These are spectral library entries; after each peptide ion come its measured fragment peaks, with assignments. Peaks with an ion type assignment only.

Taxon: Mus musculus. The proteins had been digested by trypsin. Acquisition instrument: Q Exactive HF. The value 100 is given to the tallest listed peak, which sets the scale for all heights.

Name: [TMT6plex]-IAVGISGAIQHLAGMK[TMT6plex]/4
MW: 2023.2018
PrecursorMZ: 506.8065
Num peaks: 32
145.061 12 internal-SG
157.134 5 internal-AI-CO
185.128 1 internal-AI
201.123 3 internal-IS
216.098 15 internal-SGA
223.156 8 internal-HL-CO
230.170 46 tag ion
240.134 1 internal-GIS-H2O
242.150 8 internal-IQ
251.150 10 internal-HL
258.145 1 internal-GIS
266.125 5 internal-QH
315.259 19 a1
322.186 1 internal-HLA
329.182 4 internal-ISGA
343.254 39 b1
376.276 32 y1
379.209 8 internal-IQH
386.296 9 a2
414.291 68 b2
443.262 6 y6++
485.365 8 a3
513.360 33 b3
564.338 29 y3
570.381 100 b4
635.375 51 y4
655.470 4 a5
671.378 1 y11++
683.465 7 b5
748.459 24 y5
827.519 1 b7
885.516 9 y6
How sure: 99%

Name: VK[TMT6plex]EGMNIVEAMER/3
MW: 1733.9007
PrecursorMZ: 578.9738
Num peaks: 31
157.108 3 y1-H2O
158.092 12 y1-NH3
175.119 57 y1
230.170 100 tag ion
287.135 14 y2-NH3
300.155 13 internal-VEA
303.112 3 internal-GMN
304.161 10 y2
314.116 6 internal-EAM-H2O
332.127 3 internal-EAM
418.175 10 y3-NH3
435.201 7 y3
457.333 22 b2
489.211 5 y4-NH3
506.239 37 y4
526.319 4 internal-K[TMT6plex]EG-H2O
544.329 15 internal-K[TMT6plex]EG
558.380 4 a3
586.375 12 b3
617.270 7 y5-H2O
635.281 45 y5
643.397 21 b4
675.369 8 internal-K[TMT6plex]EGM
734.349 47 y6
746.442 11 a5
774.438 8 b5
847.433 8 y7
871.453 4 b6-NH3
888.480 14 b6
944.448 4 y8-NH3
961.475 9 y8
How sure: 99%

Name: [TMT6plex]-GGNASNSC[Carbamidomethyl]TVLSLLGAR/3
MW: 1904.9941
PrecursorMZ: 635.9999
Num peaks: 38
133.043 13 imm(C(cam))
158.093 22 y1-NH3
171.113 7 internal-LG
173.129 16 internal-TV-CO
175.119 53 y1
184.072 7 internal-SN-H2O
201.123 19 internal-TV
202.082 11 internal-SN
229.130 6 y2-NH3
230.170 100 tag ion
242.150 5 internal-LGA
246.156 4 y2
286.151 20 y3-NH3
287.192 7 b1
303.178 22 y3
344.213 8 b2
365.238 7 y7++
399.235 13 y4-NH3
416.262 19 y4
430.261 9 a3
458.256 62 b3
501.298 25 a4
529.294 53 b4
529.345 11 y5
588.332 10 a5
598.315 24 b5-H2O
616.326 42 b5
616.377 53 y6
702.374 5 a6
729.462 52 y7
730.369 35 b6
789.406 6 a7
799.391 7 b7-H2O
817.401 9 b7
828.530 18 y8
929.578 12 y9
1060.468 7 b9-H2O
1089.607 7 y10
How sure: 90%

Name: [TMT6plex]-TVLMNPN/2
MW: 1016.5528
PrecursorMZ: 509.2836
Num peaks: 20
133.061 14 y1
212.103 3 y2-H2O
213.087 27 y2-NH3
213.160 1 internal-VL
230.113 81 y2
230.170 27 tag ion
246.090 1 internal-MN
303.223 10 a1
327.129 1 y3-NH3
331.218 50 b1
402.291 21 a2
412.275 10 b2-H2O
430.286 90 b2
515.375 15 a3
525.359 2 b3-H2O
543.370 100 b3
646.415 5 a4
674.410 22 b4
760.458 4 a5
788.453 7 b5
How sure: 99%